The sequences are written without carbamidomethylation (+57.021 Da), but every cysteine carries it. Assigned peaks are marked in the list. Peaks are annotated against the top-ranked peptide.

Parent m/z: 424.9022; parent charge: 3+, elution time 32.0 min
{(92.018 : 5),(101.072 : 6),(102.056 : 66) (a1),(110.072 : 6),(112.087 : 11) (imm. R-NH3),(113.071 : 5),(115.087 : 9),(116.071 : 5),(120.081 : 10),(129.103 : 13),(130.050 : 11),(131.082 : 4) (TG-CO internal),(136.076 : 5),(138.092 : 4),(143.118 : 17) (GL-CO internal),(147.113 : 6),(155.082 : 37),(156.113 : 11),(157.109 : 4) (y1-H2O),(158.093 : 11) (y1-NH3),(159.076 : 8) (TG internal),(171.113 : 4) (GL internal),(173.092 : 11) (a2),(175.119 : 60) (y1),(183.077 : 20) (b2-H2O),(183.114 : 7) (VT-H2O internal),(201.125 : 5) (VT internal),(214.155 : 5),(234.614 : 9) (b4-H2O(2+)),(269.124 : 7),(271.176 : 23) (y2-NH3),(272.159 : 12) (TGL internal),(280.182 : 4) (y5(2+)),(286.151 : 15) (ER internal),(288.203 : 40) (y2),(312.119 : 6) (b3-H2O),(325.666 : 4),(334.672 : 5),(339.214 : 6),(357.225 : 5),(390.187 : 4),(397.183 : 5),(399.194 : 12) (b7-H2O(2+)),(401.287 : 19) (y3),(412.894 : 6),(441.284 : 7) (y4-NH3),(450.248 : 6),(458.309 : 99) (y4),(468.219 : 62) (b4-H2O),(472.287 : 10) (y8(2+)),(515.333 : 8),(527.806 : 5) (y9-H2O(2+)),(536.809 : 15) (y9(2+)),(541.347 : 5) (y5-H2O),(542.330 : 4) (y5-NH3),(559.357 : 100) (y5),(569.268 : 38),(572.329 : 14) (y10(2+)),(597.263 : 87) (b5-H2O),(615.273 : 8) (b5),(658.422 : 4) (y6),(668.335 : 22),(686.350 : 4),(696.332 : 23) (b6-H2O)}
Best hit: EAEREVTGLLR
Match confidence: 0.99
Modified residues: none
Elemental formula: C53H93N17O19
Calculated monoisotopic mass: 1271.6834 Da
Share of listed intensity explained: 76%
Bonds covered: 9 of 10
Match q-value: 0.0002
Observed mass: 1271.685 Da
Residues the ladder does not order: R4-E5

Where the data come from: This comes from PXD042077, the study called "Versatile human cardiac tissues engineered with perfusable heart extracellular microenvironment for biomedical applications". Sampled organism(s): Sus scrofa domesticus. The sample: material: decellularized heart extracellular matrix hydrogel. Proteolytic enzyme: trypsin. Fragmentation by HCD; spectra measured on Q Exactive HF.